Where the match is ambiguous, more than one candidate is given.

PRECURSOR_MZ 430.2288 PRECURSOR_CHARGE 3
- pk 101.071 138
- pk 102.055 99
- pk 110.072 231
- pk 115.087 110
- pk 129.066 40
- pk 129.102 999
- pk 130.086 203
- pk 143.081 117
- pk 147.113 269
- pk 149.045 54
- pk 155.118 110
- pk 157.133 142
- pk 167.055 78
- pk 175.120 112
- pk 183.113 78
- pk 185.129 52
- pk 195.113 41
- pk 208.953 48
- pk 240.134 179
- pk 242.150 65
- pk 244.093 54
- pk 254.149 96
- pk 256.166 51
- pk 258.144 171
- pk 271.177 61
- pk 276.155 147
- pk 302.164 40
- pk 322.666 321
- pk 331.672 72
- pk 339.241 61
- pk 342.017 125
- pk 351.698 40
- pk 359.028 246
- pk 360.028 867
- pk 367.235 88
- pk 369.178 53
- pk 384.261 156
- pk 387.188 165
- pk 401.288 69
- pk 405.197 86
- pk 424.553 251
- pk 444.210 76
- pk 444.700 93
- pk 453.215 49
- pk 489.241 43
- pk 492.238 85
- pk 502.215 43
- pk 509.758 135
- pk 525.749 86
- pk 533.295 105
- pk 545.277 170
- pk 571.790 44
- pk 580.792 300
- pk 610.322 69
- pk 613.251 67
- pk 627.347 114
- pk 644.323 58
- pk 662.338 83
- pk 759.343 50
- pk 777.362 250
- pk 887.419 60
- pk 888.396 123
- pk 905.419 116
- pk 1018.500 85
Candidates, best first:
1. KAALQDEKEQ[Deamidated]K (99%)
Mods: deamidation on Q10 | Intensity explained: 69% | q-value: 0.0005 | Protein match: Cytochrome P450 4B1 (Cyp4b1, Q64462) | Taxon: Mus musculus | Residues the ladder does not order: none
Explained peaks: 101.071 -> Imm-Q | 102.055 -> Imm-E | 115.087 -> internal AA-CO | 129.102 -> y1-H2O | 130.086 -> y1-NH3 | 143.081 -> internal AA | 147.113 -> y1 | 157.133 -> internal AL-CO | 183.113 -> b2-NH3 | 185.129 -> internal AL | 242.150 -> internal LQ | 244.093 -> internal QD | 254.149 -> b3-NH3 | 256.166 -> internal AAL | 258.144 -> y4-H2O++ | 271.177 -> b3 | 276.155 -> y2 | 322.666 -> y5-H2O++ | 331.672 -> y5++ | 367.235 -> b4-NH3 | 384.261 -> b4 | 387.188 -> y3-H2O | 405.197 -> y3 | 424.553 -> parent-NH3+++ | 444.210 -> y7-H2O++ | 444.700 -> y7-NH3++ | 453.215 -> y7++ | 502.215 -> internal DEKE | 509.758 -> y8++ | 533.295 -> y4 | 545.277 -> y9++ | 571.790 -> b10++ | 580.792 -> y10++ | 610.322 -> b6-NH3 | 627.347 -> b6 | 644.323 -> y5-H2O | 662.338 -> y5 | 759.343 -> y6-H2O | 777.362 -> y6 | 887.419 -> y7-H2O | 888.396 -> y7-NH3 | 905.419 -> y7 | 1018.500 -> y8

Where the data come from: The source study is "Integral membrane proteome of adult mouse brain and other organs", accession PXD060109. The sample was prepared from Mus musculus. Sample conditions: genotype: wild type; material: lung; extract: integral membrane fraction (carbonate-extracted); time: adult. Peptides were produced with trypsin as the protease.